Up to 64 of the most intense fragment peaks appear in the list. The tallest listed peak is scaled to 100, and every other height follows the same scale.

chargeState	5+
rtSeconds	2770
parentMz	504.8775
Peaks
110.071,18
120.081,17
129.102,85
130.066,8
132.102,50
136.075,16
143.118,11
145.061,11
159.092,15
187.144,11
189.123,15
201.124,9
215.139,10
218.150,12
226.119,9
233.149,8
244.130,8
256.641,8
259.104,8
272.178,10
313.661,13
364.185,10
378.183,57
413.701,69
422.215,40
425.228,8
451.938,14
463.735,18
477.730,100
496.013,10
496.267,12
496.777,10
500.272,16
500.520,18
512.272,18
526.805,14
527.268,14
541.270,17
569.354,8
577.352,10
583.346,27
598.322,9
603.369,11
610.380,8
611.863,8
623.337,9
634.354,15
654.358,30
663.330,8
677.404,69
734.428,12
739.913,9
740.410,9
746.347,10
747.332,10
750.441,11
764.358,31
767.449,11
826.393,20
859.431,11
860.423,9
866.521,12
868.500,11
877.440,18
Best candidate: RAFHNEAQVNPERKNLKWIGL
Estimated confidence: 99%
Modifications: none
Formula: C113H178N36O30
Calculated mass: 2519.3510 Da
Backbone bonds with an ion: 10 of 20
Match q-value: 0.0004
Taxon: Homo sapiens
What each peak is: 132.10 -> y1 +L; 189.12 -> y2 +G; 677.40 -> y11²⁺; 451.94 -> y11³⁺; 734.43 -> y12²⁺ +N; 512.27 -> b4; 256.64 -> b4²⁺; 313.66 -> b5²⁺ +N; 378.18 -> b6²⁺ +E; 826.39 -> b7 +A; 413.70 -> b7²⁺; 477.73 -> b8²⁺ +Q; 527.27 -> b9²⁺ +V; 422.22 -> b11³⁺ +NP; 110.07 -> immonium H; 120.08 -> immonium F; 159.09 -> immonium W

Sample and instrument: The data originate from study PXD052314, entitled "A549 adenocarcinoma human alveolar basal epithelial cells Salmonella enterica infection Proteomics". The study covers Escherichia coli and Homo sapiens. Conditions of this sample: strain: A549; material: cells. Protease treatment was omitted before the peptides were measured. Acquired on Orbitrap Exploris 480 with HCD.